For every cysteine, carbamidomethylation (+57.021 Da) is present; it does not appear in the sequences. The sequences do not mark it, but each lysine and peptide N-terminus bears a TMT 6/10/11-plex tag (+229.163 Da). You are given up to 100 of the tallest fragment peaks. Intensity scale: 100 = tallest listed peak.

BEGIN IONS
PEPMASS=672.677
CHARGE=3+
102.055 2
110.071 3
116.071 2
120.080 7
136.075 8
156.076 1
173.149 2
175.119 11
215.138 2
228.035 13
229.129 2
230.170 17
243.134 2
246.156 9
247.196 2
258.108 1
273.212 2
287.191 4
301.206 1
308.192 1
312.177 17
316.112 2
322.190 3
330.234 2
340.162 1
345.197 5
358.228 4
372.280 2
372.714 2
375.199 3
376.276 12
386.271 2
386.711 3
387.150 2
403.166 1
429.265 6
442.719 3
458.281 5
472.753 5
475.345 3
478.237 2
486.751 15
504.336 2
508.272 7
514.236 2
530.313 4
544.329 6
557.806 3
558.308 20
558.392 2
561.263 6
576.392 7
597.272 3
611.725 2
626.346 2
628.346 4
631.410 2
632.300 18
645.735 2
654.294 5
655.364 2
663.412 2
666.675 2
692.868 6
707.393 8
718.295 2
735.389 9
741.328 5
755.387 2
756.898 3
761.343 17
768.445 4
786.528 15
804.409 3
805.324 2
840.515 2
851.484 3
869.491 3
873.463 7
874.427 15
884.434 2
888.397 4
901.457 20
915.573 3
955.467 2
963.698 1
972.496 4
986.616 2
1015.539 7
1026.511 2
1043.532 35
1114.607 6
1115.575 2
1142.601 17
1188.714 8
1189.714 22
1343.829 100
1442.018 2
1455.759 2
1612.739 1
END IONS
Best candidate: RQEEEAAVLEAGEEAR 99%
Chemical formula: C80[13C]4H139N24[15N]O32
Theoretical neutral mass: 2015.0123 Da
Bonds covered: 14 of 15
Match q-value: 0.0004
Protein's organism: Mus musculus
Measured neutral mass: 2015.009 Da
Order not fixed by the main ion series: Q2-E3
Ion assignments: b7 = 1043.532; b5 = 901.457; y6 = 632.300; b8 = 1142.601; y7 = 761.343; tag ion = 230.170; y8 = 874.427; b6^2 = 486.751; y1 = 175.119; y2 = 246.156; a5 = 873.463; a7 = 1015.539; y5 = 561.263; b10^2 = 692.868; a8 = 1114.607; b6 = 972.496; b9^2 = 628.346; y3 = 375.199; b12^2 = 756.898; b3^2 = 322.190; b4^2 = 386.711; b5-NH3^2 = 442.719; b1 = 386.271; y2-NH3 = 229.129; imm(E) = 102.055; b6-NH3 = 955.467; b3-NH3 = 626.346; b7-NH3 = 1026.511; y11 = 1115.575; b11 = 1455.759; b4-NH3 = 755.387; precursor-H2O^3 = 666.675; int. QEE = 387.150; b6-NH3^2 = 478.237; int. GEE = 316.112; b5-NH3 = 884.434; y15-H2O = 1612.739; int. EAG = 258.108

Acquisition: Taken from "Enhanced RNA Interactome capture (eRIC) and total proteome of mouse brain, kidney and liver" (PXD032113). Taxon: Mus musculus. Ex vivo enhanced RNA interactome capture (eRIC) was used to define the RNA-bound proteomes of mouse brain, kidney and liver, comparing UV-crosslinked organ cryosections with non-crosslinked controls and with the total proteome input. Experimental condition: strain: C57BL/6J; genotype: wild type. The proteins underwent trypsin digestion. Mass spectrometer: Orbitrap Fusion Lumos.